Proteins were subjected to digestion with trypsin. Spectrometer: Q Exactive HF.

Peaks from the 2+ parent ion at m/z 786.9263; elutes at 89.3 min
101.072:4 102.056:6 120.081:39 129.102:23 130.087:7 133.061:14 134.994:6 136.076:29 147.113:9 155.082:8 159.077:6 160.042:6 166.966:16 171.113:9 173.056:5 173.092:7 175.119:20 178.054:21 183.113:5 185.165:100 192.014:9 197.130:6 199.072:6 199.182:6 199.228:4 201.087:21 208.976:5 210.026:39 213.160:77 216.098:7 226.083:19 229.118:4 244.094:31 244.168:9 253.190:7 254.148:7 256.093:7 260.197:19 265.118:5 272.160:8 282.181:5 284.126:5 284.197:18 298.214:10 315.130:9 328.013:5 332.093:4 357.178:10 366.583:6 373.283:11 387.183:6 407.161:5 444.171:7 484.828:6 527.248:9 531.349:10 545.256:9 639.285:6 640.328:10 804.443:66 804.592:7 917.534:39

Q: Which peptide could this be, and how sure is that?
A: LVAENELGTDSAIIK 99%

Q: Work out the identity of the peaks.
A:
ion	m/z
y1 +K	147.113
y2 +I	260.197
y3 +I	373.283
y5 +SA	531.349
y8 +GTD	804.443
y9 +L	917.534
b2 +LV	213.160
b3 +A	284.197
y1-18	129.102
y1-17	130.087
a2	185.165
LGT-18 internal	254.148
LGT internal	272.160
AII internal	298.214
AEN internal	315.130
NEL internal	357.178
AENE internal	444.171
immonium E	102.056

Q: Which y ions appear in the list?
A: y1, y2, y3, y5, y8 and y9.

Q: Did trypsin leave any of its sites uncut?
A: The peptide contains none.

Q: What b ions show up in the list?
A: b2 and b3.